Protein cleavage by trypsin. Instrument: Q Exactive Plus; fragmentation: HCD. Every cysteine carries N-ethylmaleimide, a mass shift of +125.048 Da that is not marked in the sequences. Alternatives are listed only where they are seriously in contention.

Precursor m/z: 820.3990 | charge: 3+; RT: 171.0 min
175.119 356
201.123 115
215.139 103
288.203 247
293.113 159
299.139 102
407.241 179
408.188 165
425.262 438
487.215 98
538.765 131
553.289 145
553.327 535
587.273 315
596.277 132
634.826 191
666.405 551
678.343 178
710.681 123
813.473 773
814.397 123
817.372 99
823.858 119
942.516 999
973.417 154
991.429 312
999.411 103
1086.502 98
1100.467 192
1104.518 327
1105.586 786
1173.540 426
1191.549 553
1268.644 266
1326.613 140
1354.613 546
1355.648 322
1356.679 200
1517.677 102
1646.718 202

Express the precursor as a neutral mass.
Neutral mass: 2458.175 Da; formula: (m/z − 1.00728) × 3.

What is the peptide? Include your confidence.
{"LTDDRSESSLSYYEFLQHIR": "secure"}

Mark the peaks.
y1 175.119, internal SL 201.123, b2 215.139, y2 288.203, internal YE 293.113, y6(2+) 407.241, y3 425.262, b9-18(2+) 487.215, y8(2+) 553.289, y4 553.327, b11-18(2+) 587.273, b11(2+) 596.277, y9(2+) 634.826, y5 666.405, y10(2+) 678.343, y17(3+) 710.681, y6 813.473, prec-18(3+) 814.397, b7 817.372, b14(2+) 823.858, y7 942.516, b9-18 973.417, b9 991.429, b18(2+) 1086.502, b10 1104.518, y8 1105.586, b11 1191.549, y9 1268.644, a12 1326.613, b12 1354.613, b13 1517.677, b14 1646.718